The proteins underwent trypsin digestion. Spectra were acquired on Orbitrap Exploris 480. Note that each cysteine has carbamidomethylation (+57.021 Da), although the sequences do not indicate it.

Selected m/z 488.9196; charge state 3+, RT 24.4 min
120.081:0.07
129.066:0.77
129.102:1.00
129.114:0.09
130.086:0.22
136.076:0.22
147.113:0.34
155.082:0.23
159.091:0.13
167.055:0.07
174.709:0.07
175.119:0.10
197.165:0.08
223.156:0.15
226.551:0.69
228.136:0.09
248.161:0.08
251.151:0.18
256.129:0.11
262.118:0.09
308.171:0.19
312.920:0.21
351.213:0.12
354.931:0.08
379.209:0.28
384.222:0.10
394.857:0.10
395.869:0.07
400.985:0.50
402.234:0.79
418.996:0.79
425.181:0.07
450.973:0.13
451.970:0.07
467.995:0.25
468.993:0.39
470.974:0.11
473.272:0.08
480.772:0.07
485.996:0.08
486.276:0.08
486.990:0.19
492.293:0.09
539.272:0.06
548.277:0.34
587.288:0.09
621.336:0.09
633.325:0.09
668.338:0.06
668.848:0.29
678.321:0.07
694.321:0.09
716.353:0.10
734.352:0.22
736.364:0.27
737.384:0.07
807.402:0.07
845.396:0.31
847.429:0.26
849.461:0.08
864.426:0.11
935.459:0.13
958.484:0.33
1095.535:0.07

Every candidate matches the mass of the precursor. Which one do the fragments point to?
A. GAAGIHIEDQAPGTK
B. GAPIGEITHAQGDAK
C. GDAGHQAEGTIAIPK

The answer is A, GAAGIHIEDQAPGTK.

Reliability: 99%
Explained peaks:
  129.10 y1-18
  402.23 y4
  129.07 b2
  548.28 y10^2
  147.11 y1
  958.48 y9
  845.40 y8
  668.85 y13^2
  379.21 internal AGIH
  130.09 y1-17
  308.17 internal GIH
  256.13 internal PGT
  864.43 b9
  384.22 y4-18
  716.35 y7
  633.33 y12^2
  228.14 y5-18^2
  248.16 y2
  473.27 y5
  1095.54 y10
  539.27 y10-18^2